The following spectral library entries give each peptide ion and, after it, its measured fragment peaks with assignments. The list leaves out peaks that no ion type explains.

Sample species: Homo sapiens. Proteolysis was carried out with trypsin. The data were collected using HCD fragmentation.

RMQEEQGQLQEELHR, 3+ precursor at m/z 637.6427
101.0713	66	imm(Q)
102.0552	28	imm(E)
110.0714	100	imm(H)
175.1187	84	y1+
186.0870	34	QG internal
242.1496	29	QL internal
312.1769	25	y2+
397.2000	20	y6-H2O++
397.6931	25	y6-NH3++
416.2071	32	b3+
425.2600	20	y3+
545.2478	35	b4+
554.3055	43	y4+
674.2904	58	b5+
683.3459	72	y5+
794.3792	29	y6-NH3+
802.3484	43	b6+
811.4031	87	y6+
859.3710	34	b7+
924.4888	47	y7+
987.4281	61	b8+
1100.5068	22	b9+
Confidence: 99%

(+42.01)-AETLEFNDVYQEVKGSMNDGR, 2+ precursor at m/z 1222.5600
102.0556	15	imm(E)
114.0554	16	b1+
120.0812	13	imm(F)
136.0760	25	imm(Y)
175.1192	13	y1+
187.1439	9	TL-CO internal
215.1392	15	TL internal
232.1405	58	y2+
243.0978	32	b2+
243.1329	9	LE internal
316.1503	10	a3+
326.1348	100	b3-H2O+
344.1454	67	b3+
344.1822	12	ETL internal
377.1442	9	FND internal
439.2190	66	b4-H2O+
457.2294	35	b4+
461.2101	8	y4+
568.2630	8	b5-H2O+
586.2726	24	b5+
679.2820	12	y6+
736.3035	56	y7+
864.3983	33	y8+
963.4705	19	y9+
1092.5133	14	y10+
1203.5491	10	y11-NH3+
1220.5714	13	y11+
1383.6301	22	y12+
Confidence: 99%